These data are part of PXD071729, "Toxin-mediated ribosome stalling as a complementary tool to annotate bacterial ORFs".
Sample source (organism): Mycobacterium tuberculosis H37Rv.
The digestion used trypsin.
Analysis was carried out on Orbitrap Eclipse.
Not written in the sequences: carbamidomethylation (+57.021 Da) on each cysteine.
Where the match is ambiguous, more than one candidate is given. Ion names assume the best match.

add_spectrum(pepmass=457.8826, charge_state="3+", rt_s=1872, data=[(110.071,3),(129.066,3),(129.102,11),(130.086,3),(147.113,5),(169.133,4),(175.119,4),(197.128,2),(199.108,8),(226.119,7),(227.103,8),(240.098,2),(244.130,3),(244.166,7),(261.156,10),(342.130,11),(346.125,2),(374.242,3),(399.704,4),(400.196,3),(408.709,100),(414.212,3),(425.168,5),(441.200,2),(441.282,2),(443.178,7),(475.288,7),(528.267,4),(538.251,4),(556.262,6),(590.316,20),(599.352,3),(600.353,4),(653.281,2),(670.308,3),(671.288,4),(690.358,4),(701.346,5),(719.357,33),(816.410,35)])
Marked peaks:
- imm H, 110.07
- y1-H2O, 129.10
- y1-NH3, 130.09
- y1, 147.11
- b2-H2O, 240.10
- y2, 244.17
- y9^2, 414.21
- y8, 690.36
Shortlist:
- EQDTAHGGFGGAPK: 90%
Calculated monoisotopic mass: 1370.6215 Da | Mass error: +3.3 ppm | Matched intensity: 11% | Bond coverage: 4 of 13 | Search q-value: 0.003 | Organism: Mycobacterium tuberculosis | Precursor neutral mass: 1370.626 Da | Residues the ladder does not order: E1-A5, G7-A12
Probable second peptide in the scan: VPEDTLNK/2 at m/z 458.24, with b2 197.13, y2 261.16, y3 374.24, b4 441.20, y4 475.29, y5 590.32, y6 719.36, y7 816.41